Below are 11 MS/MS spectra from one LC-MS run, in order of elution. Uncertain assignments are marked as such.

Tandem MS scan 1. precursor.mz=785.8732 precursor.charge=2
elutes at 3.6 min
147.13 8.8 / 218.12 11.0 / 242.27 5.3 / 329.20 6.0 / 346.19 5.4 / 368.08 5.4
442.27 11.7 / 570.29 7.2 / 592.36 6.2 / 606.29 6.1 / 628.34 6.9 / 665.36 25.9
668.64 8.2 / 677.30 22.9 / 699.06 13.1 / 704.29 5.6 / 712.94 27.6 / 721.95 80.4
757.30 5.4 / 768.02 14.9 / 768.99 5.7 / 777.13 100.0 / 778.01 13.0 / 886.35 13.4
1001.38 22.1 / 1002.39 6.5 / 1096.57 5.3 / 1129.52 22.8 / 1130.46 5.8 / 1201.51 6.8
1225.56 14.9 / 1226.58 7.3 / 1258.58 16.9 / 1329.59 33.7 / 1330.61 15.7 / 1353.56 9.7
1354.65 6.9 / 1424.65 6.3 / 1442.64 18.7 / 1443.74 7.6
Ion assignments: 147.13 (y1 +K) | 218.12 (y2 +A) | 346.19 (y3 +Q) | 606.29 (y5 +ME) | 757.30 (y6 +E[+21.9819]) | 886.35 (y7 +E) | 1001.38 (y8 +D) | 1129.52 (y9 +K) | 1258.58 (y10 +E) | 1329.59 (y11 +A) | 665.36 (y11++) | 1442.64 (y12 +L) | 721.95 (y12++) | 242.27 (b2 +KL) | 442.27 (b4 +AE) | 570.29 (b5 +K) | 1096.57 (b9) | 1225.56 (b10 +E) | 1353.56 (b11 +Q) | 677.30 (b11++) | 329.20 (y3-NH3) | 712.94 (b12++ or y12-H2O++) | 777.13 (precursor-H2O++) | 1002.39 (y8 iso1) | 1130.46 (y9 iso1) | 1226.58 (b10 iso1) | 1330.61 (y11 iso1) | 1354.65 (b11 iso1) | 1443.74 (y12 iso1)
Hits:
- KLAEKDEEMEQAK, carrying a sodium ion in place of a proton (+21.982 Da) at an undetermined site 0.90

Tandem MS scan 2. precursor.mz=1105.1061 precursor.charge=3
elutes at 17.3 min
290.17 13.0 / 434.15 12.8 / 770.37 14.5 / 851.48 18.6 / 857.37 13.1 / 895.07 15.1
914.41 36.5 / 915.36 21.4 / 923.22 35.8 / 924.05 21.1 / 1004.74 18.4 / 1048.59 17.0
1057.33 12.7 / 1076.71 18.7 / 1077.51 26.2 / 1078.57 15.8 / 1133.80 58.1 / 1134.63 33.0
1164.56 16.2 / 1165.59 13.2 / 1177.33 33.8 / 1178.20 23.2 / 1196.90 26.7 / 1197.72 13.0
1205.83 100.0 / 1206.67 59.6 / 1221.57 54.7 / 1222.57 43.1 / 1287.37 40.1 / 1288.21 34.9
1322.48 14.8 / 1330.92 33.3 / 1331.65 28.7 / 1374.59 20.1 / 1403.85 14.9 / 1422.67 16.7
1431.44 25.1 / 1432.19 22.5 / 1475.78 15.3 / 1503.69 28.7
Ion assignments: -
Hits: unassigned

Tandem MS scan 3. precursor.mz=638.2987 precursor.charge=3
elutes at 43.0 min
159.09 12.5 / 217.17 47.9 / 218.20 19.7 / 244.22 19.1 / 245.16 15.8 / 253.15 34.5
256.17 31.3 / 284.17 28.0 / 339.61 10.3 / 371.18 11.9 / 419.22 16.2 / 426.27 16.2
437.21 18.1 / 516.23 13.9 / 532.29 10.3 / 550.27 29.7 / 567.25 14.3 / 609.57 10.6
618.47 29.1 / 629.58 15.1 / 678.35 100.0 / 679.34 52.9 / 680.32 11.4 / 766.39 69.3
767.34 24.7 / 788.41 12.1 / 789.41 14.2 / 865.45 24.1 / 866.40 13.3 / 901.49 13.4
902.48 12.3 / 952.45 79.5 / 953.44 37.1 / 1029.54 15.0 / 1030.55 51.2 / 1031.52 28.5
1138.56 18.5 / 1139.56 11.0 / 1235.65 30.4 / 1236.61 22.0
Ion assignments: 218.20 (y2 +AK) | 419.22 (y5 +GGS) | 516.23 (y6 +D[-18.0106]) | 679.34 (y7 +Y) | 766.39 (y8 +S) | 865.45 (y9 +V) | 952.45 (y10 +S) | 1138.56 (y11 +W) | 1235.65 (y12 +P) | 618.47 (y12++) | 253.15 (b2 +HD) | 437.21 (b4 +PS) | 550.27 (b5 +L) | 678.35 (b6 +Q) | 339.61 (b6++) | 532.29 (b5-H2O) | 1030.55 (b9-H2O) | 159.09 (Imm-W) | 680.32 (y7 iso1) | 767.34 (y8 iso1) | 866.40 (y9 iso1) | 953.44 (y10 iso1) | 1031.52 (b9-H2O iso1) | 1139.56 (y11 iso1) | 1236.61 (y12 iso1)
Hits:
- HDPSLQPWSVSYD[-18.0106]GGSAK 0.85
- something else 0.15
Modifications: dehydration on D13
Protein: Carbonic anhydrase 3 (CA3, P07451)
Residues: 40-57
Organism: Homo sapiens

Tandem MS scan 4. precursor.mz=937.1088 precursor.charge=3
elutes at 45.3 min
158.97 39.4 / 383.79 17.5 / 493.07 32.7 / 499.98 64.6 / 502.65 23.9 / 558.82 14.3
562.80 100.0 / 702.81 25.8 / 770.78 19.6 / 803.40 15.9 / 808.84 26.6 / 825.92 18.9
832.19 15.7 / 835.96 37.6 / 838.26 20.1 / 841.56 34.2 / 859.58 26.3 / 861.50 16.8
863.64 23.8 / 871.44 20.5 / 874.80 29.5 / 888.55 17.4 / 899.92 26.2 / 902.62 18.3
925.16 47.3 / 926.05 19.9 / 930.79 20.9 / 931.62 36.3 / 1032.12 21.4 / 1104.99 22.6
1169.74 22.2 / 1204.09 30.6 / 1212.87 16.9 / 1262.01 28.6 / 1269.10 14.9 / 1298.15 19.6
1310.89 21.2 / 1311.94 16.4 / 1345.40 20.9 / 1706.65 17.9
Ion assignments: -
Hits: not identified

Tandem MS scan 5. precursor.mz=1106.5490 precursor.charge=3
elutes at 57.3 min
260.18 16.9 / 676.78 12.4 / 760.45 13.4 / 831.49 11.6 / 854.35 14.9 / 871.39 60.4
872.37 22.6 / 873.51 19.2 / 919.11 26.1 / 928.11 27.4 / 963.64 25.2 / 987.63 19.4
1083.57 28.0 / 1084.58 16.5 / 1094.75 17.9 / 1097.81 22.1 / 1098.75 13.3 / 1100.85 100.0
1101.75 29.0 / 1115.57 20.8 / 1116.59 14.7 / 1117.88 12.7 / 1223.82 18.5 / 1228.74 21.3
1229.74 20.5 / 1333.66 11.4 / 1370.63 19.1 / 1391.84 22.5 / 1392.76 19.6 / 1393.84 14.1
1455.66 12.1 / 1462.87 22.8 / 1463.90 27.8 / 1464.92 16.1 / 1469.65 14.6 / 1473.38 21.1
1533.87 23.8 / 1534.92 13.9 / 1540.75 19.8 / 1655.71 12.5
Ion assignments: 260.18 (y2 +LK) | 760.45 (y7) | 873.51 (y8 +L) | 987.63 (y9 +N) | 1115.57 (y10 +Q) | 1228.74 (y11 +L) | 1391.84 (y12 +Y) | 1462.87 (y13 +A) | 1533.87 (y14 +A) | 831.49 (y15++ +K) | 1117.88 (y21++) | 1223.82 (y23++ +PD) | 871.39 (b7) | 1083.57 (b9 +PD) | 1370.63 (b12 +GTE) | 1469.65 (b13 +V) | 1540.75 (b14 +A) | 1655.71 (b15 +D) | 928.11 (b17++ +KA) | 963.64 (b18++ +A) | 854.35 (b7-NH3) | 919.11 (b17-H2O++) | 1463.90 (b27-H2O++) | 872.37 (b7 iso1) | 1084.58 (b9 iso1) | 1116.59 (y10 iso1) | 1229.74 (y11 iso1) | 1392.76 (y12 iso1) | 1534.92 (y14 iso1)
Hits:
- QREEQAEPDGTEVADKAAYLQNLNSADLLK with an M+1 precursor 0.90
Modifications: none
Protein: Myosin-1 (MYH1, P12882)
Residues: 371-400
Organism: Homo sapiens

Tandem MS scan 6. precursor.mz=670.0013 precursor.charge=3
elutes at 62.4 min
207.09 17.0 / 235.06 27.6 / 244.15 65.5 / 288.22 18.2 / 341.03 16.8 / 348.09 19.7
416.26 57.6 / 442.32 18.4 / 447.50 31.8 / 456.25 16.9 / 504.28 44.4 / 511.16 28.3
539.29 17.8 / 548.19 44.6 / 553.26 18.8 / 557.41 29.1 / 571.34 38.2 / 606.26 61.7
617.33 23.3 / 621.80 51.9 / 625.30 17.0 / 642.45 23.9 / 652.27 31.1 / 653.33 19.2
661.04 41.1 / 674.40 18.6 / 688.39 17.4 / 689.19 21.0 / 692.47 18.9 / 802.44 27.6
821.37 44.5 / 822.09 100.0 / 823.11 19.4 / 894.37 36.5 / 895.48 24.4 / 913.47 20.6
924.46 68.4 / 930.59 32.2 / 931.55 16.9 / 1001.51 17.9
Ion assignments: 504.28 (y5) | 617.33 (y6 +L) | 688.39 (y7 +A) | 802.44 (y8 +N) | 930.59 (y9 +Q) | 1001.51 (y10 +A) | 894.37 (b9) | 661.04 (b13++) | 913.47 (y9-NH3) | 511.16 (b6-H2O) | 895.48 (b9 iso1)
Hits:
- PSDAGTYVCLAQNALGTAQK 0.90
Protein: Basement membrane-specific heparan sulfate proteoglycan core protein (HSPG2, P98160)
Residues: 3177-3196
Organism: Homo sapiens

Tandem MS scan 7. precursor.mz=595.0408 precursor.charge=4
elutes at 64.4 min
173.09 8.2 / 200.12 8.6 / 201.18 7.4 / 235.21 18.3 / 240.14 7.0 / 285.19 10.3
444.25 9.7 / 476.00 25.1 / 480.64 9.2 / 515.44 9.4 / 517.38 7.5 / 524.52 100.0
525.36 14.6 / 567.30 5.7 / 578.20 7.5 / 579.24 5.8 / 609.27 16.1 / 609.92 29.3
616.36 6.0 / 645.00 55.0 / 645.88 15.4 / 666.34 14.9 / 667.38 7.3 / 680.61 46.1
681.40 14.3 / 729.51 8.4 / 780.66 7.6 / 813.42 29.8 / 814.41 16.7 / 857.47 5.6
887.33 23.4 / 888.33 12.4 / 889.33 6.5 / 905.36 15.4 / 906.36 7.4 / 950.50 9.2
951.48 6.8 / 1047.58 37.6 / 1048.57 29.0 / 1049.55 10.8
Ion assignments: -
Hits: no confident match

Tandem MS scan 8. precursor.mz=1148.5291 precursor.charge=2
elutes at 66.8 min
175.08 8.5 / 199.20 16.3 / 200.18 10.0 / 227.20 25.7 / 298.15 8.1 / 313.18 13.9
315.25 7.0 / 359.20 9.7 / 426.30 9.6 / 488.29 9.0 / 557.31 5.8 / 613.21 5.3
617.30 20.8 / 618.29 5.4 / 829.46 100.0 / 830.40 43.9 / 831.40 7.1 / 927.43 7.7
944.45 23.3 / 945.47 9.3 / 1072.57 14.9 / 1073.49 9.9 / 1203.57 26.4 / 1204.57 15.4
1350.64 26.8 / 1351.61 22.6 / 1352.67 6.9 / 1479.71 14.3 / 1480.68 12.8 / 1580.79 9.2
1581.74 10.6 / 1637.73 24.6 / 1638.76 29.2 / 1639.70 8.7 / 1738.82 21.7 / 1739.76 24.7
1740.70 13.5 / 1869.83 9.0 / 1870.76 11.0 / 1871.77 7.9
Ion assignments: 175.08 (y1 +R) | 359.20 (y3 +AL) | 488.29 (y4 +E) | 617.30 (y5 +E) | 829.46 (y7 +PD) | 944.45 (y8 +D) | 1073.49 (y9 +Q[+0.9840]) | 1204.57 (y10 +M) | 1351.61 (y11 +F) | 1480.68 (y12 +E) | 1581.74 (y13 +T) | 1638.76 (y14 +G) | 1739.76 (y15 +T) | 1870.76 (y16 +M) | 227.20 (b2 +IL) | 298.15 (b3 +A) | 426.30 (b4 +Q) | 557.31 (b5 +M) | 945.47 (b9) | 1352.67 (b12 +FMQ[+0.9840]) | 199.20 (a2) | 618.29 (y5 iso1) | 830.40 (y7 iso1) | 1639.70 (y14 iso1) | 1740.70 (y15 iso1) | 1871.77 (y16 iso1)
Hits:
- ILAQMTGTEFMQ[+0.9840]DPDEEALR 0.80
- ILAQMTGTEFMQDPDEEALR with an M+1 precursor 0.15
Protein: LIM domain-binding protein 3 (LDB3, O75112)
Residues: 277-296
Organism: Homo sapiens

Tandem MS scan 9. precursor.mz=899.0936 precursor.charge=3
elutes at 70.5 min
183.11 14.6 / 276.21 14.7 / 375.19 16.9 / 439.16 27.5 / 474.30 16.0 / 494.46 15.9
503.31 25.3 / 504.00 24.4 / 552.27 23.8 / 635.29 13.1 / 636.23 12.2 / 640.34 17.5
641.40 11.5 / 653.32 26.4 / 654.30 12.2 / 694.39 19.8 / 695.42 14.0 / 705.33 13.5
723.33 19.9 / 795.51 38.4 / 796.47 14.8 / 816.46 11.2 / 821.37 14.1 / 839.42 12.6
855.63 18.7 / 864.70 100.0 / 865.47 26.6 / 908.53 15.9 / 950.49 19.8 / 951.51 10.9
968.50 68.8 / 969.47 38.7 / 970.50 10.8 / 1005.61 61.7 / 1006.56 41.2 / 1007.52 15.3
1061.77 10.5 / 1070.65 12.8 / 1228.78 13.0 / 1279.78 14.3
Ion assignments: 276.21 (y2 +EK) | 375.19 (y3 +V) | 474.30 (y4 +V) | 694.39 (y6 +GY) | 795.51 (y7 +T) | 908.53 (y8 +L) | 1005.61 (y9 +P) | 503.31 (y9++) | 864.70 (y17++) | 439.16 (b4) | 552.27 (b5 +L) | 653.32 (b6 +T) | 839.42 (b7 +W) | 968.50 (b8 +E) | 855.63 (y17-H2O++) | 635.29 (b6-H2O) | 821.37 (b7-H2O) | 950.49 (b8-H2O) | 654.30 (b6 iso1) | 796.47 (y7 iso1) | 951.51 (b8-H2O iso1) | 969.47 (b8 iso1) | 1006.56 (y9 iso1)
Hits:
- DSVHLTWEPPD[-18.0106]DDGGSPLTGYVVEK 0.25
- DSVHLTWEPPDD[-18.0106]DGGSPLTGYVVEK 0.25
- DSVHLTWEPPDDD[-18.0106]GGSPLTGYVVEK 0.25
- DSVHLTWEPPDDDGGS[-18.0106]PLTGYVVEK 0.05
Protein: Titin (TTN, Q8WZ42)
Residues: 14429-14453
Organism: Homo sapiens

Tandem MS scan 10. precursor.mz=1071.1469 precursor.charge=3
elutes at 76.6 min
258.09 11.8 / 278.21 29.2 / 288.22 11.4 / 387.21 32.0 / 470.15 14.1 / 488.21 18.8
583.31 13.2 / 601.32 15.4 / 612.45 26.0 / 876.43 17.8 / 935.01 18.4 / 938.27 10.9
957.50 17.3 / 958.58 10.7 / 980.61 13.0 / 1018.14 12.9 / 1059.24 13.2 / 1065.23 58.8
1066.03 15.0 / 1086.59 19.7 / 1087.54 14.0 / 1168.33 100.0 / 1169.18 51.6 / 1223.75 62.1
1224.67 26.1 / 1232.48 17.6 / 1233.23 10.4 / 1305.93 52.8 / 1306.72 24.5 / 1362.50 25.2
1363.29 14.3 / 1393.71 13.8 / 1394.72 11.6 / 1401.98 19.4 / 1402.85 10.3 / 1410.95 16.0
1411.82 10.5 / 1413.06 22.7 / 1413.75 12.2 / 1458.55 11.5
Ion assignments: 278.21 (y2 +MK) | 957.50 (y8) | 1086.59 (y9 +E) | 1223.75 (y10 +H) | 612.45 (y10++) | 1393.71 (y12 +GI) | 935.01 (y17++) | 938.27 (b17++) | 1362.50 (b25-H3PO4++) | 958.58 (y8 iso1) | 1087.54 (y9 iso1) | 1224.67 (y10 iso1) | 1394.72 (y12 iso1)
Hits:
- CPET[+79.9663]LFQPSFIGMESAGIHETTYNSIMK 0.45
- CPETLFQPS[+79.9663]FIGMESAGIHETTYNSIMK 0.30
- something else 0.25

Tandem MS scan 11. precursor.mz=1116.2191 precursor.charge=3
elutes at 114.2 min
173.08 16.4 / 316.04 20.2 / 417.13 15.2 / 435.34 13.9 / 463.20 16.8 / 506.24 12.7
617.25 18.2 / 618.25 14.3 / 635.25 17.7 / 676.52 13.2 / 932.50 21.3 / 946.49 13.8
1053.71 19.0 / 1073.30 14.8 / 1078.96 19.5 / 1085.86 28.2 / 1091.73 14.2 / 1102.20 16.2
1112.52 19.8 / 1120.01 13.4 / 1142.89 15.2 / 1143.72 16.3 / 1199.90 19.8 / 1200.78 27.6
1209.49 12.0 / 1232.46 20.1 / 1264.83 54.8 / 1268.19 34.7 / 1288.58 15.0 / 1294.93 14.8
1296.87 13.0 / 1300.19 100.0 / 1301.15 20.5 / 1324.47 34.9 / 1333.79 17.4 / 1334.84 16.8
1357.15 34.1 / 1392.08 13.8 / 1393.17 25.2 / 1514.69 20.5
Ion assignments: 676.52 (y5) | 1333.79 (y11) | 1085.86 (y18++) | 1143.72 (y19++ +D) | 1199.90 (y20++ +L) | 1264.83 (y21++ +E) | 1300.19 (y22++ +A) | 1357.15 (y23++ +I) | 1392.08 (y24++ +A) | 1514.69 (y26++ +DE) | 173.08 (b2 +TA) | 435.34 (b4 +FD) | 635.25 (b6 +EA) | 417.13 (b4-H2O) | 617.25 (b6-H2O) | 1120.01 (b20-H2O++) | 1334.84 (y11 iso1)
Hits:
- TAFDEAIAELDTLN[+0.9840]EESYKDSTLIM[+15.9949]QLLR 0.35
- TAFDEAIAELDTLNEESYKDSTLIM[+15.9949]Q[+0.9840]LLR 0.20
- TAFDEAIAELDTLNEESYKDSTLIM[+15.9949]QLLR with an M+1 precursor 0.20
- something else 0.25

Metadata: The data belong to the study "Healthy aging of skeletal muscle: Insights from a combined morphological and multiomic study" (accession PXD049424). Origin (species): Homo sapiens. Proteolysis was carried out with trypsin. Setup: Orbitrap Fusion Lumos, HCD. Expect fragment mass errors of up to 0.5 m/z.